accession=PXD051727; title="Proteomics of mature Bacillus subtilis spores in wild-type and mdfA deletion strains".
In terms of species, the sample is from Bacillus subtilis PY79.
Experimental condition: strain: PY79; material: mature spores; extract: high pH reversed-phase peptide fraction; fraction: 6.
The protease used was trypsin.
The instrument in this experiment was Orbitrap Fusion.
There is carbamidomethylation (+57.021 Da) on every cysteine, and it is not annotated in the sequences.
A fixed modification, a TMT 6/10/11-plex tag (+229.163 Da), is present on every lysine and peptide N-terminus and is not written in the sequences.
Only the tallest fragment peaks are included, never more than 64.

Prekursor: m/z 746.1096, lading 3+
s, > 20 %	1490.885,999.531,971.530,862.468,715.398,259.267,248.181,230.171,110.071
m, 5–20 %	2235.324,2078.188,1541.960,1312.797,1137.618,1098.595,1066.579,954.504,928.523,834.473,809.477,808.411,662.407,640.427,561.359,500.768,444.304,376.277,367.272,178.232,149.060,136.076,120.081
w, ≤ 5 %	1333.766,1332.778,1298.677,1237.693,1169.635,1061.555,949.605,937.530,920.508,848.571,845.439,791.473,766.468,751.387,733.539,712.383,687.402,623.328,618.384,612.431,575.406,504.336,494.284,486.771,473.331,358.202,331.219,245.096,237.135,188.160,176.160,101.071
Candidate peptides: {"YTEQGPVGLLTDKK": "highly likely"}
Modified residues: only the fixed ones
Formula: C93[13C]12H173N20[15N]3O29
Precursor mass error: -0.6 ppm
Matched intensity: 14%
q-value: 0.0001
From protein: FMN-dependent NADH:quinone oxidoreductase 2 (azoR2, O32224)
Location: 127-140
Precursor neutral mass: 2235.307 Da
Residues whose order the peaks leave open: Y1-T2, P6-G8
Assignments: Imm-Q = 101.071 | Imm-Y = 136.076 | intact tag = 230.171 | y_2^2+ = 367.272 | y_1 = 376.277 | b_2 = 494.284 | b_3 = 623.328 | y_2 = 733.539 | b_4 = 751.387 | b_5 = 808.411 | y_3 = 848.571 | y_4 = 949.605 | b_8 = 1061.555